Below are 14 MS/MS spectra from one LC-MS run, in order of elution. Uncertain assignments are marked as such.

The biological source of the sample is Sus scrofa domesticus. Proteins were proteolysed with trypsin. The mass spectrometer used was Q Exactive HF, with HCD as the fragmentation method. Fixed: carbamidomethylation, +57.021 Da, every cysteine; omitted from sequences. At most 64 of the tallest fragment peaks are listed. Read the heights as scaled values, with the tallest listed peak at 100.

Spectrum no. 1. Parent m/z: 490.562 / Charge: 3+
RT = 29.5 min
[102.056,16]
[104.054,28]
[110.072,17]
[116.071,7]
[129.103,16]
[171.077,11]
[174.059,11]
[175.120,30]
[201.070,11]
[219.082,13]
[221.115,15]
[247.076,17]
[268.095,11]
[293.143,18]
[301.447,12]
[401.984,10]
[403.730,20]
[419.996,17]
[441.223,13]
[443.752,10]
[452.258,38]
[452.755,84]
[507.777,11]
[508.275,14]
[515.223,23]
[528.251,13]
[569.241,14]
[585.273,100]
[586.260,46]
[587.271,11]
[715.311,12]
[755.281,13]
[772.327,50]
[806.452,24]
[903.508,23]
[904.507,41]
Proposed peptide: (+43.01)-DREAAEGLGSHER, 75%
Precursor neutral mass: 1468.664 Da
Peak labels:
[102.056,16] immonium E
[104.054,28] ?
[110.072,17] immonium H
[116.071,7] ?
[129.103,16] ?
[171.077,11] ?
[174.059,11] ?
[175.120,30] y1
[201.070,11] ?
[219.082,13] ?
[221.115,15] y3^2
[247.076,17] ?
[268.095,11] ?
[293.143,18] y5^2
[301.447,12] ?
[401.984,10] ?
[403.730,20] ?
[419.996,17] ?
[441.223,13] y3
[443.752,10] ?
[452.258,38] ?
[452.755,84] ?
[507.777,11] ?
[508.275,14] ?
[515.223,23] b4
[528.251,13] y4
[569.241,14] b5-NH3
[585.273,100] y5
[586.260,46] b5
[587.271,11] ?
[715.311,12] b6
[755.281,13] ?
[772.327,50] b7
[806.452,24] ?
[903.508,23] ?
[904.507,41] ?

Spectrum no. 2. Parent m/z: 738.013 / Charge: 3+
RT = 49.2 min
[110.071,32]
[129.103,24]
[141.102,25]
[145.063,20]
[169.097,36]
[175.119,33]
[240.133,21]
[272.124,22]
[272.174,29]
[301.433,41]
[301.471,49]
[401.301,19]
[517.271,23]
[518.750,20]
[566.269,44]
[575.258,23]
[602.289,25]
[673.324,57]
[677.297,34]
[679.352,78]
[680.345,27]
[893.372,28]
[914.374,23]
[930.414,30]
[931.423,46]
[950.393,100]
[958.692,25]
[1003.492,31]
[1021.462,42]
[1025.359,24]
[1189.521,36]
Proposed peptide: AAASHQLPTGSPAAGSECSASPR selected as M+2, 90%
Modified residues: only the fixed ones; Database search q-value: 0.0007; Species: Sus scrofa; Precursor neutral mass: 2211.017 Da (M+2 peak)
Peak labels:
[110.071,32] immonium H
[129.103,24] ?
[141.102,25] int PA-CO
[145.063,20] ?
[169.097,36] int PA
[175.119,33] y1
[240.133,21] int PAA
[272.124,22] ?
[272.174,29] y2
[301.433,41] ?
[301.471,49] ?
[401.301,19] ?
[517.271,23] y5
[518.750,20] ?
[566.269,44] b6
[575.258,23] ?
[602.289,25] ?
[673.324,57] ?
[677.297,34] y6
[679.352,78] b7
[680.345,27] ?
[893.372,28] y8
[914.374,23] ?
[930.414,30] ?
[931.423,46] ?
[950.393,100] y9
[958.692,25] ?
[1003.492,31] b11-H2O
[1021.462,42] ?
[1025.359,24] ?
[1189.521,36] y12

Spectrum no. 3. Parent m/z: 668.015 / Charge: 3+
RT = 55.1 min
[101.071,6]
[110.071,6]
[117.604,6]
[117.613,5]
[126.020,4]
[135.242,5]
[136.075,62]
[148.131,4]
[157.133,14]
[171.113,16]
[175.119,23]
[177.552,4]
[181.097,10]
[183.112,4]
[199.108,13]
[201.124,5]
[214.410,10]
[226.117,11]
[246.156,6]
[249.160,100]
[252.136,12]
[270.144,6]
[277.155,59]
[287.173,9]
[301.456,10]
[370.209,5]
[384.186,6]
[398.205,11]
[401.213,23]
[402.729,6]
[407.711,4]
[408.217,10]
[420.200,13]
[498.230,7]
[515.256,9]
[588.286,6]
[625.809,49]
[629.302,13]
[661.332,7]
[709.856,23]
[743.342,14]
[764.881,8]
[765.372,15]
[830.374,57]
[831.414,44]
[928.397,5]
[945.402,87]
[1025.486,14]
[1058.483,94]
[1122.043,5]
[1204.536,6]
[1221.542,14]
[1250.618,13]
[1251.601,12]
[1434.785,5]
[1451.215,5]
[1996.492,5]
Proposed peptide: ALPTAQPAPQGHPEETTVR selected as M+2, 90%
Modified residues: none; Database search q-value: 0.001; Precursor neutral mass: 2001.023 Da (M+2 peak)
Peak labels:
[101.071,6] immonium Q
[110.071,6] immonium H
[117.604,6] ?
[117.613,5] ?
[126.020,4] ?
[135.242,5] ?
[136.075,62] ?
[148.131,4] ?
[157.133,14] a2
[171.113,16] ?
[175.119,23] y1
[177.552,4] ?
[181.097,10] ?
[183.112,4] ?
[199.108,13] ?
[201.124,5] ?
[214.410,10] ?
[226.117,11] ?
[246.156,6] ?
[249.160,100] ?
[252.136,12] int PTA-H2O
[270.144,6] int PTA
[277.155,59] ?
[287.173,9] ?
[301.456,10] ?
[370.209,5] ?
[384.186,6] ?
[398.205,11] int PTAQ
[401.213,23] ?
[402.729,6] ?
[407.711,4] ?
[408.217,10] ?
[420.200,13] int PQGH
[498.230,7] ?
[515.256,9] ?
[588.286,6] int PAPQGH
[625.809,49] y11^2
[629.302,13] ?
[661.332,7] y12^2
[709.856,23] y13^2
[743.342,14] ?
[764.881,8] y14-H2O^2
[765.372,15] y14-NH3^2
[830.374,57] ?
[831.414,44] y7
[928.397,5] ?
[945.402,87] ?
[1025.486,14] y9
[1058.483,94] ?
[1122.043,5] ?
[1204.536,6] ?
[1221.542,14] ?
[1250.618,13] y11
[1251.601,12] ?
[1434.785,5] ?
[1451.215,5] ?
[1996.492,5] ?

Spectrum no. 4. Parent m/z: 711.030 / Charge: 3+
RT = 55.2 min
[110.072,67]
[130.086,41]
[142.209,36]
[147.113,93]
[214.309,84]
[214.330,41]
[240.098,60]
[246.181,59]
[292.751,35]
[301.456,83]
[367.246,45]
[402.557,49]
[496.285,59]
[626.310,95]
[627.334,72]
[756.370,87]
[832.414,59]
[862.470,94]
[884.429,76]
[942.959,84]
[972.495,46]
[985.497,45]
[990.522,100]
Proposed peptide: RPLEMEQQQQAYRPEVK selected as M+1, 99%
Modified residues: none; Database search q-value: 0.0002; Precursor neutral mass: 2130.068 Da (M+1 peak)
Peak labels:
[110.072,67] ?
[130.086,41] y1-NH3
[142.209,36] ?
[147.113,93] y1
[214.309,84] ?
[214.330,41] ?
[240.098,60] ?
[246.181,59] y2
[292.751,35] ?
[301.456,83] ?
[367.246,45] b3
[402.557,49] ?
[496.285,59] b4
[626.310,95] y15^3
[627.334,72] b5
[756.370,87] b6
[832.414,59] ?
[862.470,94] y7
[884.429,76] b7
[942.959,84] b15^2
[972.495,46] ?
[985.497,45] ?
[990.522,100] y8

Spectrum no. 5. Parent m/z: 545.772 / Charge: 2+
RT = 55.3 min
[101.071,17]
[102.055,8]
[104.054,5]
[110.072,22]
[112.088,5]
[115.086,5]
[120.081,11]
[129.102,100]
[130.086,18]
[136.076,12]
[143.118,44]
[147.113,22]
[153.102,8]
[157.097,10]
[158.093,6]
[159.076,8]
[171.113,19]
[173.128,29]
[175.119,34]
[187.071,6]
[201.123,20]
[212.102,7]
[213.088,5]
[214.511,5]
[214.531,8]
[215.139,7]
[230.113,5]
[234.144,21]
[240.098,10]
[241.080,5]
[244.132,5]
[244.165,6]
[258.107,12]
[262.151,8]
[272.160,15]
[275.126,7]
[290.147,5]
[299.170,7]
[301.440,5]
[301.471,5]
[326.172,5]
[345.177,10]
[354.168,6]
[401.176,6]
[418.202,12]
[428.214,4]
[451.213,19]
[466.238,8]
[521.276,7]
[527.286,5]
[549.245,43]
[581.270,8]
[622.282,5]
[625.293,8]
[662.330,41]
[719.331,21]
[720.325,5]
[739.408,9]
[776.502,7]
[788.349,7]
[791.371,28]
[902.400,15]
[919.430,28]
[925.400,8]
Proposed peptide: AVQEIMQDR selected as M+1, 99%
Modified residues: none; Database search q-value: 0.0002; Precursor neutral mass: 1089.529 Da (M+1 peak)
Peak labels:
[101.071,17] immonium Q
[102.055,8] immonium E
[104.054,5] immonium M
[110.072,22] ?
[112.088,5] immonium R-NH3
[115.086,5] ?
[120.081,11] ?
[129.102,100] ?
[130.086,18] ?
[136.076,12] ?
[143.118,44] a2
[147.113,22] ?
[153.102,8] b2-H2O
[157.097,10] ?
[158.093,6] y1-NH3
[159.076,8] ?
[171.113,19] b2
[173.128,29] ?
[175.119,34] y1
[187.071,6] ?
[201.123,20] ?
[212.102,7] ?
[213.088,5] ?
[214.511,5] ?
[214.531,8] ?
[215.139,7] ?
[230.113,5] ?
[234.144,21] ?
[240.098,10] ?
[241.080,5] ?
[244.132,5] ?
[244.165,6] ?
[258.107,12] ?
[262.151,8] ?
[272.160,15] ?
[275.126,7] y4^2
[290.147,5] y2
[299.170,7] b3
[301.440,5] ?
[301.471,5] ?
[326.172,5] ?
[345.177,10] ?
[354.168,6] ?
[401.176,6] y3-NH3
[418.202,12] y3
[428.214,4] b4
[451.213,19] y7-H2O^2
[466.238,8] ?
[521.276,7] ?
[527.286,5] ?
[549.245,43] y4
[581.270,8] ?
[622.282,5] ?
[625.293,8] ?
[662.330,41] y5
[719.331,21] ?
[720.325,5] ?
[739.408,9] ?
[776.502,7] ?
[788.349,7] ?
[791.371,28] y6
[902.400,15] y7-NH3
[919.430,28] y7
[925.400,8] ?

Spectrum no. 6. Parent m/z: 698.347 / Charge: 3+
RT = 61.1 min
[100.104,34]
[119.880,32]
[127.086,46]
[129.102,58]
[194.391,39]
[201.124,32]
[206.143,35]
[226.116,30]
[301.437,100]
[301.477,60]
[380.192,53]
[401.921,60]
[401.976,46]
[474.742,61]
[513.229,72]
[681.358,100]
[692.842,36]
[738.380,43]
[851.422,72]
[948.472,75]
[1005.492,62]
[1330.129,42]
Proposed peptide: SPEAQPVPGPQGPP(+15.99)GPP(+15.99)GPP(+15.99)GK, 30%
Precursor neutral mass: 2092.019 Da
Peak labels:
[100.104,34] ?
[119.880,32] ?
[127.086,46] ?
[129.102,58] y1-H2O
[194.391,39] ?
[201.124,32] ?
[206.143,35] ?
[226.116,30] int QP
[301.437,100] ?
[301.477,60] ?
[380.192,53] int PGPQ
[401.921,60] ?
[401.976,46] ?
[474.742,61] y10^2
[513.229,72] b5
[681.358,100] y7
[692.842,36] y15^2
[738.380,43] y8
[851.422,72] y9
[948.472,75] y10
[1005.492,62] y11
[1330.129,42] ?

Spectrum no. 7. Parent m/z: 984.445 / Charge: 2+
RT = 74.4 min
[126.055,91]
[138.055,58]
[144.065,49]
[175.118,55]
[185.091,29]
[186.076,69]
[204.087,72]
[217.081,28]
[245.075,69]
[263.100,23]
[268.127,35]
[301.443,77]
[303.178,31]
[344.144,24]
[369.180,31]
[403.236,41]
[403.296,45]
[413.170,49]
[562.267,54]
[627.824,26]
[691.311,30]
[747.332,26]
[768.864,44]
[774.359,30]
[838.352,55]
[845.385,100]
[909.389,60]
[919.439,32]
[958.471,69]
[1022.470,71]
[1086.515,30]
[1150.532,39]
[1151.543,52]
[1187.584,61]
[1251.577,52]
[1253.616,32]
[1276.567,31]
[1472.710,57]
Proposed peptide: EDVSPSTTQLAM(+15.99)ECVQR selected as M+1, 99%
Modified residues: oxidation on M12; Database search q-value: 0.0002; Precursor neutral mass: 1966.875 Da (M+1 peak)
Peak labels:
[126.055,91] ?
[138.055,58] ?
[144.065,49] ?
[175.118,55] y1
[185.091,29] ?
[186.076,69] ?
[204.087,72] ?
[217.081,28] a2
[245.075,69] b2
[263.100,23] ?
[268.127,35] ?
[301.443,77] ?
[303.178,31] y2
[344.144,24] b3
[369.180,31] ?
[403.236,41] ?
[403.296,45] ?
[413.170,49] ?
[562.267,54] ?
[627.824,26] ?
[691.311,30] y5
[747.332,26] ?
[768.864,44] y13^2
[774.359,30] y6-CH4SO
[838.352,55] y6
[845.385,100] y7-CH4SO
[909.389,60] y7
[919.439,32] ?
[958.471,69] y8-CH4SO
[1022.470,71] y8
[1086.515,30] ?
[1150.532,39] y9
[1151.543,52] y9+i
[1187.584,61] y10-CH4SO
[1251.577,52] y10
[1253.616,32] ?
[1276.567,31] b12
[1472.710,57] y13-CH4SO

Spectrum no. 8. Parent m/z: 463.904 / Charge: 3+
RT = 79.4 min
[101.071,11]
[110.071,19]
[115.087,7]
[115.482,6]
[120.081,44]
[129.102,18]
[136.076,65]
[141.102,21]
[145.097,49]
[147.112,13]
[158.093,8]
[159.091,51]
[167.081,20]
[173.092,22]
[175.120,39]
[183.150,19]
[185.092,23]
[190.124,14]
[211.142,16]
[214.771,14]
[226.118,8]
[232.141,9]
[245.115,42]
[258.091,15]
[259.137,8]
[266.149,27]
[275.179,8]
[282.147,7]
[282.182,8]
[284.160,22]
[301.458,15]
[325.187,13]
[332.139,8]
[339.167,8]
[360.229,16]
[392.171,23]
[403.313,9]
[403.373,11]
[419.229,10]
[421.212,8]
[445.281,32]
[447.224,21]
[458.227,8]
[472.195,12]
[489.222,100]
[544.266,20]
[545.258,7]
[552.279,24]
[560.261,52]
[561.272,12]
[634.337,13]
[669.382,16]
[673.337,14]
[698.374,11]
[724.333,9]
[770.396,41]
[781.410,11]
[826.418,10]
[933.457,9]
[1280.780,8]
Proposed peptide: TAPSVYPLAPCGR selected as M+1, 99%
Modified residues: only the fixed ones; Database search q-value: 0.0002; Precursor neutral mass: 1388.690 Da (M+1 peak)
Peak labels:
[101.071,11] ?
[110.071,19] ?
[115.087,7] ?
[115.482,6] ?
[120.081,44] ?
[129.102,18] ?
[136.076,65] immonium Y
[141.102,21] ?
[145.097,49] a2
[147.112,13] ?
[158.093,8] y1-NH3
[159.091,51] ?
[167.081,20] int PS-H2O
[173.092,22] b2
[175.120,39] y1
[183.150,19] int PL-CO
[185.092,23] int PS
[190.124,14] ?
[211.142,16] int PL
[214.771,14] ?
[226.118,8] ?
[232.141,9] y2
[245.115,42] y4^2
[258.091,15] int PC
[259.137,8] ?
[266.149,27] int PSV-H2O
[275.179,8] ?
[282.147,7] ?
[282.182,8] int PLA
[284.160,22] int PSV
[301.458,15] ?
[325.187,13] ?
[332.139,8] ?
[339.167,8] b4-H2O
[360.229,16] ?
[392.171,23] y3
[403.313,9] ?
[403.373,11] ?
[419.229,10] ?
[421.212,8] ?
[445.281,32] ?
[447.224,21] int PSVY
[458.227,8] ?
[472.195,12] y4-NH3
[489.222,100] y4
[544.266,20] ?
[545.258,7] ?
[552.279,24] ?
[560.261,52] y5
[561.272,12] ?
[634.337,13] ?
[669.382,16] ?
[673.337,14] y6
[698.374,11] ?
[724.333,9] ?
[770.396,41] y7
[781.410,11] ?
[826.418,10] ?
[933.457,9] y8
[1280.780,8] ?

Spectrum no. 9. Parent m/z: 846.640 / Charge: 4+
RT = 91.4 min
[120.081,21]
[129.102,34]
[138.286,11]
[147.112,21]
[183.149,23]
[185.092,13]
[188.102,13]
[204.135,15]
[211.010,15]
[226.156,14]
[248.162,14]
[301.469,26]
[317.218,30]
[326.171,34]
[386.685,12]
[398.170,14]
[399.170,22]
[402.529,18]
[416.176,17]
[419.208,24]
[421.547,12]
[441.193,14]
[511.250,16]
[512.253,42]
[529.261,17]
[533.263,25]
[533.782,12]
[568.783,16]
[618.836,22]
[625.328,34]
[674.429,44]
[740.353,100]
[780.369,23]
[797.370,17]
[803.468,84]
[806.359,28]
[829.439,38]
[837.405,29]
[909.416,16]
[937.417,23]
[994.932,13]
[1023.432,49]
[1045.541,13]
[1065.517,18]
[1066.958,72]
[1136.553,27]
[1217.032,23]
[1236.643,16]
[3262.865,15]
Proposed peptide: KPEAAQDPIDALSGDFDRCPSTTETSENTTK selected as M+2, 99%
Modified residues: only the fixed ones; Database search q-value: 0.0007; Precursor neutral mass: 3382.531 Da (M+2 peak)
Peak labels:
[120.081,21] immonium F
[129.102,34] y1-H2O
[138.286,11] ?
[147.112,21] y1
[183.149,23] ?
[185.092,13] int PS
[188.102,13] ?
[204.135,15] ?
[211.010,15] ?
[226.156,14] b2
[248.162,14] y2
[301.469,26] ?
[317.218,30] ?
[326.171,34] int DPI
[386.685,12] ?
[398.170,14] ?
[399.170,22] ?
[402.529,18] ?
[416.176,17] ?
[419.208,24] b8^2
[421.547,12] ?
[441.193,14] int DPID
[511.250,16] ?
[512.253,42] ?
[529.261,17] ?
[533.263,25] b10^2
[533.782,12] ?
[568.783,16] b11^2
[618.836,22] ?
[625.328,34] b6
[674.429,44] ?
[740.353,100] b7
[780.369,23] y7
[797.370,17] y14-H2O^2
[803.468,84] ?
[806.359,28] y14^2
[829.439,38] ?
[837.405,29] b8
[909.416,16] y8
[937.417,23] y16^2
[994.932,13] y17^2
[1023.432,49] y18^2
[1045.541,13] ?
[1065.517,18] b10
[1066.958,72] y19^2
[1136.553,27] b11
[1217.032,23] ?
[1236.643,16] ?
[3262.865,15] ?

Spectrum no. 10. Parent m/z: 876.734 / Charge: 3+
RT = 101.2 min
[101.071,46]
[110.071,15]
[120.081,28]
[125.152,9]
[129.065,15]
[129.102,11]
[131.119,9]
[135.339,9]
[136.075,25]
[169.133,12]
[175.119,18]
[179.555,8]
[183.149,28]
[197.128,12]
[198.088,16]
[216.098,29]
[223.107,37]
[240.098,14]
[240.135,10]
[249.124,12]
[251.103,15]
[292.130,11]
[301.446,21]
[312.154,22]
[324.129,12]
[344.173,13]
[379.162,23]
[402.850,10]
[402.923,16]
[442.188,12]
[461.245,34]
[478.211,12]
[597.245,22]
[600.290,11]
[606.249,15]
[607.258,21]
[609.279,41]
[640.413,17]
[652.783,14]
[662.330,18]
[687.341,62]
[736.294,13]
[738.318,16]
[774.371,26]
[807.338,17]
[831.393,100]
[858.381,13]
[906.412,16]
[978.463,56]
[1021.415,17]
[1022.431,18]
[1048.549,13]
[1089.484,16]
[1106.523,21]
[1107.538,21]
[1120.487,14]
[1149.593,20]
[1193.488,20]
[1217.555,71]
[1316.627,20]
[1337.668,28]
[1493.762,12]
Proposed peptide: AHDWVEEDQTVVPVDVAEESEDK selected as M+2, 99%
Modified residues: none; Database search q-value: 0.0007; Precursor neutral mass: 2627.180 Da (M+2 peak)
Peak labels:
[101.071,46] immonium Q
[110.071,15] immonium H
[120.081,28] ?
[125.152,9] ?
[129.065,15] ?
[129.102,11] y1-H2O
[131.119,9] ?
[135.339,9] ?
[136.075,25] ?
[169.133,12] ?
[175.119,18] ?
[179.555,8] ?
[183.149,28] ?
[197.128,12] ?
[198.088,16] ?
[216.098,29] ?
[223.107,37] ?
[240.098,14] ?
[240.135,10] ?
[249.124,12] ?
[251.103,15] ?
[292.130,11] ?
[301.446,21] ?
[312.154,22] int PVD
[324.129,12] b3
[344.173,13] ?
[379.162,23] ?
[402.850,10] ?
[402.923,16] ?
[442.188,12] ?
[461.245,34] ?
[478.211,12] y4
[597.245,22] b10-H2O^2
[600.290,11] ?
[606.249,15] b10^2
[607.258,21] y5
[609.279,41] b5
[640.413,17] ?
[652.783,14] ?
[662.330,18] ?
[687.341,62] ?
[736.294,13] y6
[738.318,16] b6
[774.371,26] ?
[807.338,17] y7
[831.393,100] ?
[858.381,13] ?
[906.412,16] y8
[978.463,56] ?
[1021.415,17] y9
[1022.431,18] ?
[1048.549,13] ?
[1089.484,16] ?
[1106.523,21] ?
[1107.538,21] ?
[1120.487,14] y10
[1149.593,20] ?
[1193.488,20] b10-H2O
[1217.555,71] y11
[1316.627,20] y12
[1337.668,28] ?
[1493.762,12] ?

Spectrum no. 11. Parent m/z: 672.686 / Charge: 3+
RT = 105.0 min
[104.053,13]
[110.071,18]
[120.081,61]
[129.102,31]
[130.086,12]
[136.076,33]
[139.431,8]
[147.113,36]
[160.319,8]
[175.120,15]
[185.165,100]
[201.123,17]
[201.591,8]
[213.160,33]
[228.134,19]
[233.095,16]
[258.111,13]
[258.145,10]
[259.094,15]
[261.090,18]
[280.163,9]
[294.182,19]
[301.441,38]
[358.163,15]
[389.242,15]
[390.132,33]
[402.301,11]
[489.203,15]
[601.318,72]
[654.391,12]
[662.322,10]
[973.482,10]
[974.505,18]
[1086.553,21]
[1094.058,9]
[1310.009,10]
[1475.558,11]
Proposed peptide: IVMEEVVQLEKDPDLEK selected as M+2, 90%
Modified residues: none; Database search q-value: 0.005; Precursor neutral mass: 2015.036 Da (M+2 peak)
Peak labels:
[104.053,13] immonium M
[110.071,18] ?
[120.081,61] ?
[129.102,31] y1-H2O
[130.086,12] y1-NH3
[136.076,33] ?
[139.431,8] ?
[147.113,36] y1
[160.319,8] ?
[175.120,15] ?
[185.165,100] a2
[201.123,17] ?
[201.591,8] ?
[213.160,33] b2
[228.134,19] ?
[233.095,16] ?
[258.111,13] ?
[258.145,10] y2-H2O
[259.094,15] ?
[261.090,18] ?
[280.163,9] ?
[294.182,19] ?
[301.441,38] ?
[358.163,15] int EEV
[389.242,15] y3
[390.132,33] int MEE
[402.301,11] ?
[489.203,15] int VMEE
[601.318,72] y5
[654.391,12] ?
[662.322,10] ?
[973.482,10] y8
[974.505,18] ?
[1086.553,21] ?
[1094.058,9] ?
[1310.009,10] ?
[1475.558,11] ?

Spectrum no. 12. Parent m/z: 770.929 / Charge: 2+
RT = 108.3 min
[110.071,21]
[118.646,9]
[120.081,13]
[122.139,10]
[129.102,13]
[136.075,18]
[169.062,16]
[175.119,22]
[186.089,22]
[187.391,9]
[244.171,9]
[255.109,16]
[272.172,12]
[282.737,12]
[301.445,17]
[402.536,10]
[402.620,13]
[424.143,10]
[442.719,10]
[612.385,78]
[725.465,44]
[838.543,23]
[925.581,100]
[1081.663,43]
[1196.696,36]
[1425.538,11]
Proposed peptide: GQSADGVSIIPVLQR selected as M+1, 99%
Modified residues: none; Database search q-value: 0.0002; Species: Sus scrofa; Precursor neutral mass: 1539.843 Da (M+1 peak)
Peak labels:
[110.071,21] ?
[118.646,9] ?
[120.081,13] ?
[122.139,10] ?
[129.102,13] ?
[136.075,18] ?
[169.062,16] b2-NH3
[175.119,22] y1
[186.089,22] b2
[187.391,9] ?
[244.171,9] ?
[255.109,16] b3-H2O
[272.172,12] ?
[282.737,12] ?
[301.445,17] ?
[402.536,10] ?
[402.620,13] ?
[424.143,10] ?
[442.719,10] ?
[612.385,78] y5
[725.465,44] y6
[838.543,23] y7
[925.581,100] y8
[1081.663,43] y10
[1196.696,36] y11
[1425.538,11] ?

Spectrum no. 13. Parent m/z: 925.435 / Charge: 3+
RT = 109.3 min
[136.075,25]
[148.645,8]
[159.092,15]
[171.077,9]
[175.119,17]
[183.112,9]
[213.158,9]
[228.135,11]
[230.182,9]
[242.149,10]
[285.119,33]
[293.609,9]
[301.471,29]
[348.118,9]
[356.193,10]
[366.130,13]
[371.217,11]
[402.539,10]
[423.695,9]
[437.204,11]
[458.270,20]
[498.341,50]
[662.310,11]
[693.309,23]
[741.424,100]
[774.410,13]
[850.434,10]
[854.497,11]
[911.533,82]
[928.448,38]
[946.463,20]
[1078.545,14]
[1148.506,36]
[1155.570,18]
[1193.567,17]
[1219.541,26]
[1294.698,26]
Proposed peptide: YSDVEVPASVTGYSVASDGDSGTGSPLR selected as M+1, 90%
Modified residues: none; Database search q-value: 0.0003; Precursor neutral mass: 2773.283 Da (M+1 peak)
Peak labels:
[136.075,25] immonium Y
[148.645,8] ?
[159.092,15] ?
[171.077,9] ?
[175.119,17] y1
[183.112,9] ?
[213.158,9] ?
[228.135,11] y4-NH3^2
[230.182,9] ?
[242.149,10] ?
[285.119,33] ?
[293.609,9] ?
[301.471,29] ?
[348.118,9] b3-H2O
[356.193,10] ?
[366.130,13] b3
[371.217,11] ?
[402.539,10] ?
[423.695,9] ?
[437.204,11] ?
[458.270,20] ?
[498.341,50] ?
[662.310,11] ?
[693.309,23] b6
[741.424,100] ?
[774.410,13] y8
[850.434,10] ?
[854.497,11] ?
[911.533,82] ?
[928.448,38] y10-H2O
[946.463,20] y10
[1078.545,14] ?
[1148.506,36] ?
[1155.570,18] ?
[1193.567,17] ?
[1219.541,26] ?
[1294.698,26] ?

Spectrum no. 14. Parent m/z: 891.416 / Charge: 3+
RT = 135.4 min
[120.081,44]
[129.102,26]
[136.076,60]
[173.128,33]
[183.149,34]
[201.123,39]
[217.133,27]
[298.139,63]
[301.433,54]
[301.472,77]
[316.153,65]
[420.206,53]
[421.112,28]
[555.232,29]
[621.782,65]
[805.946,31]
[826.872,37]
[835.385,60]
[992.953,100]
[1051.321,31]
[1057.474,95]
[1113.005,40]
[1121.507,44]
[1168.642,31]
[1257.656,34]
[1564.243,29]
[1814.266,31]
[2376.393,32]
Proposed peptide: LSDLQESLDQALDHVRDAEDMNR selected as M+2, 90%
Modified residues: none; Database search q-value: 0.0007; Precursor neutral mass: 2671.226 Da (M+2 peak)
Peak labels:
[120.081,44] ?
[129.102,26] ?
[136.076,60] ?
[173.128,33] a2
[183.149,34] ?
[201.123,39] b2
[217.133,27] ?
[298.139,63] b3-H2O
[301.433,54] ?
[301.472,77] ?
[316.153,65] b3
[420.206,53] y3
[421.112,28] ?
[555.232,29] ?
[621.782,65] y10^2
[805.946,31] ?
[826.872,37] y14-NH3^2
[835.385,60] y14^2
[992.953,100] y17^2
[1051.321,31] ?
[1057.474,95] y18^2
[1113.005,40] y19-NH3^2
[1121.507,44] y19^2
[1168.642,31] ?
[1257.656,34] ?
[1564.243,29] ?
[1814.266,31] ?
[2376.393,32] ?